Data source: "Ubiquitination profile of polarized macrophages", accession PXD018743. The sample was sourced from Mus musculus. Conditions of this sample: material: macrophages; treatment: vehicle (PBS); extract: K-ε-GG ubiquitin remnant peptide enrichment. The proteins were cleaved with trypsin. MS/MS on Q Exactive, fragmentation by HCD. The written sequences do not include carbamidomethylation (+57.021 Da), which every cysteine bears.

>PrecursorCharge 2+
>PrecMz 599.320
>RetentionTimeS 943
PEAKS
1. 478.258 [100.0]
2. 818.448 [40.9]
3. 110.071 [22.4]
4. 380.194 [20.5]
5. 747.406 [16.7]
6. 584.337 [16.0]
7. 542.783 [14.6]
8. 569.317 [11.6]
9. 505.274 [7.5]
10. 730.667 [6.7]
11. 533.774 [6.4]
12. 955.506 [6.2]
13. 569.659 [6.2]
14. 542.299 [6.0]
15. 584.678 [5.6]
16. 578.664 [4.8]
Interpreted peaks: 505.274 y5; 747.406 y6; 818.448 y7; 955.506 y8; 478.258 y8(2+); 542.783 y9(2+); 380.194 b3; 533.774 y9-H2O(2+); 110.071 H immonium
Assignment: LEHAK[+114.0429]SAATR
Probability correct: 99%
Monoisotopic mass: 1196.6262 Da; Share of listed intensity explained: 81%; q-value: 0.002; Protein: Dolichyl-diphosphooligosaccharide--protein glycosyltransferase subunit 2 (Rpn2, Q9DBG6); Residues: 307-316; Order taken from the database: S6-R10